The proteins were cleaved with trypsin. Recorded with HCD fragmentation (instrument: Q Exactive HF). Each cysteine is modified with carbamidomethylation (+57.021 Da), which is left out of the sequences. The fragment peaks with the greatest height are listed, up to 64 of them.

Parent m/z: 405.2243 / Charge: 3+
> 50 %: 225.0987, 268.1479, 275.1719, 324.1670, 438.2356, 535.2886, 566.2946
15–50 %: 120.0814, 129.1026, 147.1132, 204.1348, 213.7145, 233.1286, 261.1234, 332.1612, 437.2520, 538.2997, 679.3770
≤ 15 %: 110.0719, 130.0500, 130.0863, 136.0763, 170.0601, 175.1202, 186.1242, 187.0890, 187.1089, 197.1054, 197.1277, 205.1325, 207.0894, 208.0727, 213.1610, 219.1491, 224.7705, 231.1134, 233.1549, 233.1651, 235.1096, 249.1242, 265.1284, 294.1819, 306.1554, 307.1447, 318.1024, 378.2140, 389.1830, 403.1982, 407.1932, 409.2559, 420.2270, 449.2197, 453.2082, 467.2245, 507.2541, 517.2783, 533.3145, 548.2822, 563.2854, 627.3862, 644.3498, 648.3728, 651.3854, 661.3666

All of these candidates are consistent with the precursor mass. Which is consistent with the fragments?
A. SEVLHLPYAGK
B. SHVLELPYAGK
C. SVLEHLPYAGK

B
Matched fragment ions of the b and y series: 9 for A, 12 for B and 10 for C.

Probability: 99%
Ion assignments: y1 = 147.1132; y2 = 204.1348; y3 = 275.1719; y4 = 438.2356; y5 = 535.2886; y5^2 = 268.1479; y6 = 648.3728; b2 = 225.0987; b3 = 324.1670; b4 = 437.2520; b5 = 566.2946; b6 = 679.3770; y1-H2O = 129.1026; y1-NH3 = 130.0863; y2-H2O = 186.1242; y2-NH3 = 187.1089; y4-H2O = 420.2270; b2-H2O = 207.0894; b3-H2O = 306.1554; b5-H2O = 548.2822; b6-H2O = 661.3666; a2 = 197.1054; a4 = 409.2559; a5 = 538.2997; a6 = 651.3854; VL internal = 213.1610; PY-CO internal = 233.1286; YA internal = 235.1096; PY internal = 261.1234; PYA internal = 332.1612; PYAG internal = 389.1830; H immonium = 110.0719; Y immonium = 136.0763